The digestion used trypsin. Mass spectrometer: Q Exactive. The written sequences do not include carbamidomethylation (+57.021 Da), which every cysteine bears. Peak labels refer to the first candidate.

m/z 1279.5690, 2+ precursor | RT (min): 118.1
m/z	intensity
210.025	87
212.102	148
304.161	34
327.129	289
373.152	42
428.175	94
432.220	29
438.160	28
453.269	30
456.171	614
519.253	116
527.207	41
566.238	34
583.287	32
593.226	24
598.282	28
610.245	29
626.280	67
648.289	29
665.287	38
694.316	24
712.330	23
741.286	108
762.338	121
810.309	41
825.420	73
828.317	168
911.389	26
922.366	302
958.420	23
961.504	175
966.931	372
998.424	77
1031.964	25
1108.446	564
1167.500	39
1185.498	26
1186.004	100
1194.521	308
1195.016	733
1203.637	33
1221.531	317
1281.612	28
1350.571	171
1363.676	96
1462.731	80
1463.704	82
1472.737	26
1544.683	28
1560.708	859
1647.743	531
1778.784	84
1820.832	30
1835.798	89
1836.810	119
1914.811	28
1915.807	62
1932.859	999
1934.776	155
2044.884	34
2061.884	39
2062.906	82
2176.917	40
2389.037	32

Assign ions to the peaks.
y2 +ER: 304.161
y3 +Q: 432.220
y4 +S: 519.253
y5 +E: 648.289
y6 +N: 762.338
y7 +C: 922.366
y8 +W: 1108.446
y9 +I: 1221.531
y10 +E: 1350.571
y12 +PL: 1560.708
y13 +S: 1647.743
y14 +M: 1778.784
y15 +G: 1835.798
y16 +P: 1932.859
y16 2+: 966.931
y17 +E: 2061.884
y18 +D: 2176.917
y20 2+ +PN: 1194.521
b6: 626.280
b9 +PGM: 911.389
b10 +S: 998.424
y16-NH3: 1915.807
y16-NH3 2+: 958.420
y17-NH3: 2044.884
y20-H2O 2+: 1185.498
y20-NH3 2+: 1186.004
a6: 598.282
internal-PN: 212.102
internal-PND: 327.129
internal-PGMS: 373.152
internal-PLEI: 453.269
internal-PNDE: 456.171
internal-PGMSPL: 583.287
internal-PNDEPG: 610.245
y20 2+ isotope: 1195.016
y15 isotope: 1836.810

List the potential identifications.
AVPNDEPGMSPLEIWCNESQER
Match confidence: 99%

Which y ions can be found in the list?
y2, y3, y4, y5, y6, y7, y8, y9, y10, y12, y13, y14, y15, y16, y17, y18 and y20.

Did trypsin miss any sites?
Missed cleavages: none.

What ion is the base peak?
The peak at m/z 1932.859 comes from y16, that is, the last 16 residues (PGMSPLEIWCNESQER), charge 1+.